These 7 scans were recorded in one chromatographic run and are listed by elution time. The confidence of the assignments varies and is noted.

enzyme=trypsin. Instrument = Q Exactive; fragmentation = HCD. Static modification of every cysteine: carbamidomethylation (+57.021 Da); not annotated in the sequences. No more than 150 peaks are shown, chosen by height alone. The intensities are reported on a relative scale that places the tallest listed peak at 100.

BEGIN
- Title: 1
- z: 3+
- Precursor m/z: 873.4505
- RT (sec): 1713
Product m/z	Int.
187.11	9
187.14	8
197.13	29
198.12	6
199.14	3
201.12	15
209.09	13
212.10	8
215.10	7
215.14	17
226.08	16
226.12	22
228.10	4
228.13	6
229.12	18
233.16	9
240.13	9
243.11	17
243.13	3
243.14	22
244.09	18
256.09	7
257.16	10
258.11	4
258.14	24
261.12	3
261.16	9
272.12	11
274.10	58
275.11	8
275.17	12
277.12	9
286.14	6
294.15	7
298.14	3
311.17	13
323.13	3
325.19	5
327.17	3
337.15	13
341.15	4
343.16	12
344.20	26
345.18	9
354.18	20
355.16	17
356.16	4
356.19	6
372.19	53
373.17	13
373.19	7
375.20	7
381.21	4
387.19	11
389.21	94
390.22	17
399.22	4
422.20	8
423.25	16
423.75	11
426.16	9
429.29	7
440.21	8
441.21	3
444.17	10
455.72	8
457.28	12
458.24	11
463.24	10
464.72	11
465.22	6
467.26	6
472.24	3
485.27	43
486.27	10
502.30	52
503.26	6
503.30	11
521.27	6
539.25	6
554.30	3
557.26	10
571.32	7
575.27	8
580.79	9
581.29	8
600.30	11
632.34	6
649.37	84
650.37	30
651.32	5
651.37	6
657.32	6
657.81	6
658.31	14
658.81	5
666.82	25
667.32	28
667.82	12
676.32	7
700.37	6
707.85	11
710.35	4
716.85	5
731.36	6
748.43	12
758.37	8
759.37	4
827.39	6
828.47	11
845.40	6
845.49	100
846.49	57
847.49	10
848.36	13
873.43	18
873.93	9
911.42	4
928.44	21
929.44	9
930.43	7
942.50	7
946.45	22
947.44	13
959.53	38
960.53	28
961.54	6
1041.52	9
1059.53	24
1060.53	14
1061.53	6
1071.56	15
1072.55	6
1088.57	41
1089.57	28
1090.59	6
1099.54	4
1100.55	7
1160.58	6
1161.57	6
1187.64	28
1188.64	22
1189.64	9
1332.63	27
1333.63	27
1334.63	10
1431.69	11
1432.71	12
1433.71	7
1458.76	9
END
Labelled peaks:
845.49 y7+
389.21 y3+
649.37 y5+
274.10 internal N(+0.98)GT
846.49 y7+ M+1
372.19 b3+
502.30 y4+
485.27 b4+
1088.57 y9+
959.53 y8+
650.37 y5+ M+1
197.13 internal PV
1089.57 y9+ M+1
1187.64 y10+
960.53 y8+ M+1
667.32 b13++ M+1
1332.63 b13+
1333.63 b13+ M+1
344.20 a3+
666.82 b13++
1059.53 b10+
258.14 y2-NH3+
946.45 b9+
243.14 b2+
1188.64 y10+ M+1
226.12 b2-NH3+
928.44 b9-H2O+
354.18 b3-H2O+
229.12 internal IN(+0.98)
244.09 internal EN
355.16 b3-NH3+
243.11 internal NQ
390.22 y3+ M+1
215.14 internal TI
423.25 y7++
226.08 internal EN-H2O
201.12 internal IN(+0.98)-CO
658.31 b13-NH3++
1060.53 b10+ M+1
947.44 b9+ M+1
311.17 internal NPV
373.17 internal TGDV
748.43 y6+
343.16 internal VEN
275.17 y2+
457.28 a4+
667.82 b13++ M+2
600.30 b5+
272.12 internal GDV
387.19 internal IN(+0.98)GT
458.24 internal NPVF
1431.69 b14+
464.72 b9-H2O++
423.75 y7++ M+1
828.47 y7-NH3+
503.30 y4+ M+1
847.49 y7+ M+2
1334.63 b13+ M+2
257.16 y2-H2O+
486.27 b4+ M+1
1189.64 y10+ M+2
580.79 b11++
1041.52 b10-H2O+
929.44 b9-H2O+ M+1
261.16 internal FI
233.16 internal FI-CO
1458.76 y13+
187.11 internal DV-CO
581.29 b11++ M+1
187.14 internal TI-CO
275.11 internal N(+0.98)GT M+1
758.37 b7+
212.10 internal NP
440.21 internal VENP
571.32 internal PVFIN
215.10 internal DV
373.19 b3+ M+1
375.20 internal FIN
942.50 y8-NH3+
930.43 b9-H2O+ M+2
256.09 internal N(+0.98)GT-H2O
632.34 y5-NH3+
961.54 y8+ M+2
827.39 b8-H2O+
651.37 y5+ M+2
657.81 b13-H2O++
521.27 b10-H2O++
1161.57 b11+ M+1
467.26 b4-H2O+
657.32 b6+
286.14 internal IN(+0.98)G
465.22 b9-H2O++ M+1
228.13 internal IN
1160.58 b11+
356.19 internal INQ
503.26 internal FINQ
845.40 b8+
1061.53 b10+ M+2
1090.59 y9+ M+2
325.19 y5++
658.81 b13-NH3++ M+1
341.15 internal ENP
759.37 b7+ M+1
356.16 b3-NH3+ M+1
243.13 internal EI
323.13 internal ENP-H2O
441.21 internal VENP M+1
199.14 internal VV
First choice: NKEIN(+0.98)GTSTITGDVVENPVFINQK, 99%
Modified residues: deamidation on N5 | Formula: C113H184N30O41 | Intensity explained: 85% | Precursor neutral mass: 2617.330 Da

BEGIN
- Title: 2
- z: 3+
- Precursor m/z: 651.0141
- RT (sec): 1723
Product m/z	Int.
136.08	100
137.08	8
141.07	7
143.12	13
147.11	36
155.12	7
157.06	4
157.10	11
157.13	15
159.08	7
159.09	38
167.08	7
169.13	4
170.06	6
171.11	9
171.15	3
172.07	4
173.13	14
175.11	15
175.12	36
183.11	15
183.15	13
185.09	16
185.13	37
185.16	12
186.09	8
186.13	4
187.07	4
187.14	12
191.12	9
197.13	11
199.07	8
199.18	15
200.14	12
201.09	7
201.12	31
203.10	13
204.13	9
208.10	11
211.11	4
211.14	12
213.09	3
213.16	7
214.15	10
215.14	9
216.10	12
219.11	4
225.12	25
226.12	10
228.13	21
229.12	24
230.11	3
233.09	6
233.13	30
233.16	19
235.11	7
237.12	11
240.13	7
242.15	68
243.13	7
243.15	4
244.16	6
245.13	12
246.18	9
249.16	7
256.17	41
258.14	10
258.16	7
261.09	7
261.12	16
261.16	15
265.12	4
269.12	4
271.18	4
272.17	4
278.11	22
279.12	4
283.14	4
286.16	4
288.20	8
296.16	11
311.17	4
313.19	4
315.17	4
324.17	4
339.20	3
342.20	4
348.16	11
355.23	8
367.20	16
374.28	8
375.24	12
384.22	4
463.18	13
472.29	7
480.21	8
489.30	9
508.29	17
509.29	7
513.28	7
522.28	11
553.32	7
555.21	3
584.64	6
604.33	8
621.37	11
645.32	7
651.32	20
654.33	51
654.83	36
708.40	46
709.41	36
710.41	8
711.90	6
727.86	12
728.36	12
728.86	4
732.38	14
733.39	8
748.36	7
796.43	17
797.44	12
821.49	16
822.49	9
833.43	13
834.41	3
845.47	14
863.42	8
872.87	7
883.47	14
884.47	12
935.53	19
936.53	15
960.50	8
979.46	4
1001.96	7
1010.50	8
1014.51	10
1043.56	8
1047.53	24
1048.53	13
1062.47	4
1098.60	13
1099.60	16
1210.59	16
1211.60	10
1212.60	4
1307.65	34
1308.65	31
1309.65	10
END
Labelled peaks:
136.08 imm. Y
242.15 b2+
654.33 y11++
256.17 internal LAA
147.11 y1+
654.83 y11++ M+1
1307.65 y11+
1308.65 y11+ M+1
225.12 b2-NH3+
1047.53 y9+
1210.59 y10+
845.47 y7+
732.38 y6+
1048.53 y9+ M+1
463.18 internal PYSD
727.86 y12++
728.36 y12++ M+1
348.16 internal PYS
1309.65 y11+ M+2
1211.60 y10+ M+1
214.15 a2+
489.30 y4+
246.18 y2+
374.28 y3+
733.39 y6+ M+1
137.08 imm. Y M+1
960.50 y8+
604.33 y5+
355.23 b3+
243.15 b2+ M+1
313.19 internal QLA
728.86 y12++ M+2
1212.60 y10+ M+2
384.22 internal QLAA
First choice: IQLAAFPYSDIQDDKVK, 99%
Modified residues: none | Formula: C89H139N21O28 | Intensity explained: 34% | Precursor neutral mass: 1950.020 Da

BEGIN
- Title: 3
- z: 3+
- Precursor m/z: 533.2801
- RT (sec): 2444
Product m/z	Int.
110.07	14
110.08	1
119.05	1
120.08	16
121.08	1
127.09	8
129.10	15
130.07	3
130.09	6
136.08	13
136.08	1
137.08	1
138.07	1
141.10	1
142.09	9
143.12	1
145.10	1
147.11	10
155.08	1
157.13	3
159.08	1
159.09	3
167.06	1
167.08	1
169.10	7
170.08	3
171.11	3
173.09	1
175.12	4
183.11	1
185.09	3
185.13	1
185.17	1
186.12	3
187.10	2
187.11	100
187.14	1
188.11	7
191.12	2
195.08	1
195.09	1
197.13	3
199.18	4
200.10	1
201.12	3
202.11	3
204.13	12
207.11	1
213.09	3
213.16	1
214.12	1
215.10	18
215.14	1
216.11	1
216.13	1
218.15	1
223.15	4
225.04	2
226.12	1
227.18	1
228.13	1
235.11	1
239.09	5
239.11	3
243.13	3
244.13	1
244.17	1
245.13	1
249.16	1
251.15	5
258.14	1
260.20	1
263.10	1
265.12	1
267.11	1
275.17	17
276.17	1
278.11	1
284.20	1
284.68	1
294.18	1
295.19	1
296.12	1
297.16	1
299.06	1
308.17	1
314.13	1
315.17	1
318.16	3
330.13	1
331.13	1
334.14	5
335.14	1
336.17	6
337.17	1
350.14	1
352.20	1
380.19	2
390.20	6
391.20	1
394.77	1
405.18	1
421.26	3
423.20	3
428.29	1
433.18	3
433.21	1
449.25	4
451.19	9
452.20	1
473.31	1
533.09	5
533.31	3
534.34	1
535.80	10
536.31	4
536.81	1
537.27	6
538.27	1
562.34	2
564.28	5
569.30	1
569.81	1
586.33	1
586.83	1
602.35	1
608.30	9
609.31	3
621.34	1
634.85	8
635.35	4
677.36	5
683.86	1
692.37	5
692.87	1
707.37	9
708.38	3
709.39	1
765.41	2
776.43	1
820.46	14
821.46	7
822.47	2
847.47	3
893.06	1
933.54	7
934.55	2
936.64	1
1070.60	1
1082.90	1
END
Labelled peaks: no ion series assigned
First choice: no confident match
Precursor neutral mass: 1596.818 Da

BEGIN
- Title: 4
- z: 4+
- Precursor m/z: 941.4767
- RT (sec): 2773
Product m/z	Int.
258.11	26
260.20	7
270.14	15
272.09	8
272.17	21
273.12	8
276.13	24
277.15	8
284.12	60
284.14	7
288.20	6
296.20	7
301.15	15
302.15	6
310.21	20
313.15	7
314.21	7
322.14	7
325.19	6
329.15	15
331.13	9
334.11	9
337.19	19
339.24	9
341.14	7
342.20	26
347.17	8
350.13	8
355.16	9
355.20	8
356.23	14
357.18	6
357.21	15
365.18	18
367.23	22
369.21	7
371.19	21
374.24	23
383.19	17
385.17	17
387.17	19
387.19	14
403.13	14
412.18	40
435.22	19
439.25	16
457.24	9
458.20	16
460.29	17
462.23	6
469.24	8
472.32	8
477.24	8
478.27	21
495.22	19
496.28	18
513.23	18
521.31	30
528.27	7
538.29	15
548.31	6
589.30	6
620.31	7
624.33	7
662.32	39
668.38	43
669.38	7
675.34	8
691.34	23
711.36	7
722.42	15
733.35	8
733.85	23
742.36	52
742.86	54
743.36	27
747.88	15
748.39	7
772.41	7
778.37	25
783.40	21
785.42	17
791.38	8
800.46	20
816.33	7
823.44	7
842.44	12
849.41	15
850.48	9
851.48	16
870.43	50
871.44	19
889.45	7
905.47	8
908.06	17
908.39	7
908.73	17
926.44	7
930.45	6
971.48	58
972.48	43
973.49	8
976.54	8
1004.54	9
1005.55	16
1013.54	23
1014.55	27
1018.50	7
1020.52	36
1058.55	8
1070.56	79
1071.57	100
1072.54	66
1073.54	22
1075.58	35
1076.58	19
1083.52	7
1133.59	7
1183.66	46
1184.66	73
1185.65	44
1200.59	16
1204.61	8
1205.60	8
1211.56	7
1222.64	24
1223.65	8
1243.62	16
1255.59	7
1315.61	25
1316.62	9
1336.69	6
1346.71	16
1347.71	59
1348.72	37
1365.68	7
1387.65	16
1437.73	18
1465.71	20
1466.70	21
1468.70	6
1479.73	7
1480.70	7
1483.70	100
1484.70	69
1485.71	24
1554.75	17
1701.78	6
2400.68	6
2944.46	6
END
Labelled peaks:
1483.70 y13+
1484.70 y13+ M+1
284.12 internal PAD
971.48 y8+
742.86 y13++ M+1
742.36 y13++
870.43 y7+
972.48 y8+ M+1
668.38 y5+
412.18 internal PADQ
1075.58 b10+
521.31 y4+
743.36 y13++ M+2
342.20 internal VIE
1315.61 y11+
1222.64 b11+
1485.71 y13+ M+2
733.85 y13-H2O++ M+1
374.24 y3+
367.23 b4-H2O+
371.19 internal IEQ
783.40 y6+
310.21 internal PVI
435.22 internal LSAY
1076.58 b10+ M+1
871.44 y7+ M+1
1437.73 b13+
513.23 internal PADQT
1554.75 y14+
439.25 internal PVIE
1005.55 b9+ M+1
1200.59 y10+
747.88 b14++
538.29 b10++
357.21 y3-NH3+
329.15 internal DNV
356.23 y3-H2O+
1316.62 y11+ M+1
1004.54 b9+
355.16 internal APAD
457.24 internal KDNV
733.35 y13-H2O++
350.13 internal SDF
973.49 y8+ M+2
347.17 internal QFA
1058.55 b10-NH3+
905.47 b8+
1223.65 b11+ M+1
273.12 internal SQG
477.24 y8-H2O++
976.54 a9+
748.39 b14++ M+1
322.14 internal SAY
296.20 b3-H2O+
314.21 b3+
669.38 y5+ M+1
548.31 b5+
First choice: ILSAYKDNVAFSQGPVIEQFAPADQTTSDFFQVK at M+1, 98%
Modified residues: none | Formula: C172H257N41O54 | Intensity explained: 45% | Precursor neutral mass: 3761.878 Da (M+1 peak)

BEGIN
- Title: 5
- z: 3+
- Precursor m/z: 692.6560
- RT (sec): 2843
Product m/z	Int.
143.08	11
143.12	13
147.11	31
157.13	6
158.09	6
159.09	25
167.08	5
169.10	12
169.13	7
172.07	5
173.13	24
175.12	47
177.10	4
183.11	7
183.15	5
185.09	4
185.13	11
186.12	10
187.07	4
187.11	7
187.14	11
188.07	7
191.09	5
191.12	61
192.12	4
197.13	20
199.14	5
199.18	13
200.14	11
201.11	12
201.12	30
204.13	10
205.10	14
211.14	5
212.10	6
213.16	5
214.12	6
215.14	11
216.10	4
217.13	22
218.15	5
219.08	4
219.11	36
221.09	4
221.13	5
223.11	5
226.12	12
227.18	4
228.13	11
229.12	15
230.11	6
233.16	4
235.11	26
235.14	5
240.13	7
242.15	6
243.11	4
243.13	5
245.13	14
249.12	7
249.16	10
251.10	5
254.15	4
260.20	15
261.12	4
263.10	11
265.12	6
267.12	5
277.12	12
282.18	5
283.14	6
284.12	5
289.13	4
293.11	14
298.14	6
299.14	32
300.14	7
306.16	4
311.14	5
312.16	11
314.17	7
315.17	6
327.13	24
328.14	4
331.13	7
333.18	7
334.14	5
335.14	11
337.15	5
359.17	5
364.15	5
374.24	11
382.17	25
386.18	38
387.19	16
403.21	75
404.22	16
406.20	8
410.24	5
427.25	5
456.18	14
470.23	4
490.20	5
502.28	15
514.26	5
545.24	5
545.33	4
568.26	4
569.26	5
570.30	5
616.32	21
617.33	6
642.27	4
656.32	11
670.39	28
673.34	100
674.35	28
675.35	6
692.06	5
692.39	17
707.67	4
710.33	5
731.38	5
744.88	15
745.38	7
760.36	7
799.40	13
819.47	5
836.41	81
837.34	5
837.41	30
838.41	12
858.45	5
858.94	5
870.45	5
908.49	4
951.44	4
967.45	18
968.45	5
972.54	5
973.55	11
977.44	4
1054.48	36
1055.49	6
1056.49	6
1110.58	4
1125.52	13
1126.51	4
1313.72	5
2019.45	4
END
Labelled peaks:
673.34 y6+
836.41 y7+
403.21 y3+
191.12 a2+
175.12 y1+
386.18 y3-NH3+
1054.48 y9+
219.11 b2+
299.14 internal YY-CO
837.41 y7+ M+1
674.35 y6+ M+1
382.17 b3+
327.13 internal YY
616.32 y5+
197.13 internal VP
967.45 y8+
404.22 y3+ M+1
502.28 y4+
293.11 internal YE
456.18 internal YYE
1125.52 y10+
838.41 y7+ M+2
335.14 internal YGN
185.13 internal LA
656.32 y6-NH3+
186.12 internal NV-CO
406.20 internal YEL
169.13 internal VP-CO
314.17 internal ELA
300.14 internal YY-CO M+1
157.13 internal LA-CO
675.35 y6+ M+2
617.33 y5+ M+1
214.12 internal NV
158.09 y1-NH3+
1055.49 y9+ M+1
283.14 internal FY-CO
1056.49 y9+ M+2
265.12 internal YE-CO
569.26 internal YYEL
172.07 internal GN
243.13 y4-NH3++
968.45 y8+ M+1
837.34 b6+
191.09 internal SM-CO
545.24 b4+
311.14 internal FY
490.20 internal YYY
289.13 y2-NH3+
219.08 internal SM
328.14 internal YY M+1
192.12 a2+ M+1
221.09 internal YG
306.16 y2+
First choice: AFYYYELASMYGNVPMR at M+1, 99%
Modified residues: none | Formula: C97H135N21O26S2 | Intensity explained: 54% | Precursor neutral mass: 2074.946 Da (M+1 peak)

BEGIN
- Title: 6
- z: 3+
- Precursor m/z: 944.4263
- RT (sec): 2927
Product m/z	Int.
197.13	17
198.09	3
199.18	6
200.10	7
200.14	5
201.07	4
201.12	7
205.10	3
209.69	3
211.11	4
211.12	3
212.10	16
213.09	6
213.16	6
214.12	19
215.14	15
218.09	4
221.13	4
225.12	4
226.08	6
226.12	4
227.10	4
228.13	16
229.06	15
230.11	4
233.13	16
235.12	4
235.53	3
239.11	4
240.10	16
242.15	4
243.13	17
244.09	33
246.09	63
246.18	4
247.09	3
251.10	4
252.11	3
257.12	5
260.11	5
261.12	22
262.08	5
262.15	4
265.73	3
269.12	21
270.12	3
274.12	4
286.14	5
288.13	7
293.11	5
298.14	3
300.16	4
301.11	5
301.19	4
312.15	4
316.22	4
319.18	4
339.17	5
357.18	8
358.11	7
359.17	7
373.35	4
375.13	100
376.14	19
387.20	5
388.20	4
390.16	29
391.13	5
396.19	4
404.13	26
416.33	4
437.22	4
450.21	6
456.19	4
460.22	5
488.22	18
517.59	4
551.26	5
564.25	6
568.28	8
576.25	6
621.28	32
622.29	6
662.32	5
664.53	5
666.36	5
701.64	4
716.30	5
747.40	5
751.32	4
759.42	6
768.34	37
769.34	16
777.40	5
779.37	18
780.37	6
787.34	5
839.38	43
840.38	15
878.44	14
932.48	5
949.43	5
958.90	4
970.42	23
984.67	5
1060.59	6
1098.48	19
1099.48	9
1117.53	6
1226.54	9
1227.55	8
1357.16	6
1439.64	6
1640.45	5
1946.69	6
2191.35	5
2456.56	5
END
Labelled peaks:
375.13 b3+
246.09 b2+
970.42 y9+
376.14 b3+ M+1
1098.48 y10+
488.22 b4+
212.10 internal GTA-H2O
229.06 b2-NH3+
1099.48 y10+ M+1
1226.54 y11+
1227.55 y11+ M+1
357.18 internal NEI
358.11 b3-NH3+
576.25 internal PYEW
1439.64 y13+
339.17 internal NEI-H2O
460.22 a4+
230.11 internal GTA
218.09 a2+
First choice: MNEIPYEWGTAVNVQQM(+15.99)AFGNSGDR at M+1, 75% or other, 25%
Precursor neutral mass: 2830.257 Da (M+1 peak)

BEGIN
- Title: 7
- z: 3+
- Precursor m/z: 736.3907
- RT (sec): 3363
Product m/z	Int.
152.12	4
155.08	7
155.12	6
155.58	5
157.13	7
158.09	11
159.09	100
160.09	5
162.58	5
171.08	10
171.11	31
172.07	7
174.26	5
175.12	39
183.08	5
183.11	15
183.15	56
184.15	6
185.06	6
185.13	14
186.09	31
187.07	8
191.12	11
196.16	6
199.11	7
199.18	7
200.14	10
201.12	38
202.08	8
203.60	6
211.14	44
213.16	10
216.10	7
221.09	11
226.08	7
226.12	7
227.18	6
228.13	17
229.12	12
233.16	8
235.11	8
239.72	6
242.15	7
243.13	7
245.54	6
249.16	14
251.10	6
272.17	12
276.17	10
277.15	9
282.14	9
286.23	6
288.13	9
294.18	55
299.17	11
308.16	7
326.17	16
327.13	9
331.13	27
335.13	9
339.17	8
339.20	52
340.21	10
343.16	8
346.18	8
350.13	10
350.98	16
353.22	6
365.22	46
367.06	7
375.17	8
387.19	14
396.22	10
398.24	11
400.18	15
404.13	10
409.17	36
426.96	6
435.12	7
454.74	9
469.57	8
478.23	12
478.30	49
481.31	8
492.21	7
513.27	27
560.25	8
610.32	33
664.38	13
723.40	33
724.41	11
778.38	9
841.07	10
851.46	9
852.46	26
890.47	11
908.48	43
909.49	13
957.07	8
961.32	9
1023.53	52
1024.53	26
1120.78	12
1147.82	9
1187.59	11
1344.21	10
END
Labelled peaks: no ion series assigned
First choice: unassigned
Precursor neutral mass: 2206.150 Da